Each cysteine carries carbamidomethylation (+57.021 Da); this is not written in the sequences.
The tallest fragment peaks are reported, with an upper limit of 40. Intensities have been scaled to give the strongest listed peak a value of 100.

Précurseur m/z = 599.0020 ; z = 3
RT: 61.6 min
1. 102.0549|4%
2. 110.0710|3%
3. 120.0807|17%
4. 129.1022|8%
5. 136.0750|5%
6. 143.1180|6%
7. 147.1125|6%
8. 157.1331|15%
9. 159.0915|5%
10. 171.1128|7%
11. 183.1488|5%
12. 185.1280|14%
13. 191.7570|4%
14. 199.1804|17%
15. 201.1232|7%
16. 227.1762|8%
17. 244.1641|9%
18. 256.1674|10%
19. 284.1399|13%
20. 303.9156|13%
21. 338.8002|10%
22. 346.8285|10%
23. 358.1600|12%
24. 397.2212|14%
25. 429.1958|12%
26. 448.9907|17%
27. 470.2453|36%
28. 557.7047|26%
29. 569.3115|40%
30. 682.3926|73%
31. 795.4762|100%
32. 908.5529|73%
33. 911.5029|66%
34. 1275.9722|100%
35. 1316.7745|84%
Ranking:
- ILFDDPWLILVSHAR 90%
PTMs: none
Calculated monoisotopic mass: 1793.9828 Da
Mass error: +0.7 ppm
Explained intensity: 46%
Bond coverage: 6 of 14
Observed mass: 1793.984 Da
Interpreted peaks: {"imm H": 110.0710, "imm F": 120.0807, "imm W": 159.0915, "a2": 199.1804, "b2": 227.1762, "PWL internal": 397.2212, "y4": 470.2453, "y5": 569.3115, "y6": 682.3926, "y7": 795.4762, "y8": 908.5529}

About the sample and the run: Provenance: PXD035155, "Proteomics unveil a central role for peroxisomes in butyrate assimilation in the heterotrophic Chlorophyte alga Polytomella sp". The sample analysed here came from Polytomella sp. SAG 198.80. The digest was prepared with trypsin. Tandem mass spectra were obtained on Q Exactive HF.